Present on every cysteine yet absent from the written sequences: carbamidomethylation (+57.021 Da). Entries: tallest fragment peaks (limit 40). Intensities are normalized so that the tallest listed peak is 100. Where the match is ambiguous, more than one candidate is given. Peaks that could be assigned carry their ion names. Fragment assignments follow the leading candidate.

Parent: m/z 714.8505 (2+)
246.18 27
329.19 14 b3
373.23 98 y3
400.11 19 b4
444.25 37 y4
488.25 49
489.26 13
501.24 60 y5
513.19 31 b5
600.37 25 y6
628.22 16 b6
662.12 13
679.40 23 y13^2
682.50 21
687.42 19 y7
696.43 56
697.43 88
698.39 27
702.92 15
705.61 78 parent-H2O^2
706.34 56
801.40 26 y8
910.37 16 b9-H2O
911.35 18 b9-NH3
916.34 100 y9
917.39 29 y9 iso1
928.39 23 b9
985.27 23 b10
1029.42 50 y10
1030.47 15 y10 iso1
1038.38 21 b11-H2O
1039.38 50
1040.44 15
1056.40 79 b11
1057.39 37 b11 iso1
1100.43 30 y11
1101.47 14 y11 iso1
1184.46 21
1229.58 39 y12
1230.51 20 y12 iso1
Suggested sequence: AQEAIDNSVGAPEK
Probability correct: 99%
Mods: none
Calculated monoisotopic mass: 1427.6892 Da
Precursor mass error: -2.0 ppm
Explained intensity: 68%
Bond coverage: 11 of 13
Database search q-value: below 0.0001
Order taken from the database: P12-K14

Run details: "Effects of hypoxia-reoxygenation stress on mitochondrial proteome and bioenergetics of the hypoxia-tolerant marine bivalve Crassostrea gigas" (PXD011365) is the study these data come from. Taxonomy: Magallana gigas. Experimental condition: material: gill mitochondria; extract: phosphoprotein-enriched mitochondrial proteins. The peptides result from digestion with trypsin. Fragment tolerance: 0.5 m/z.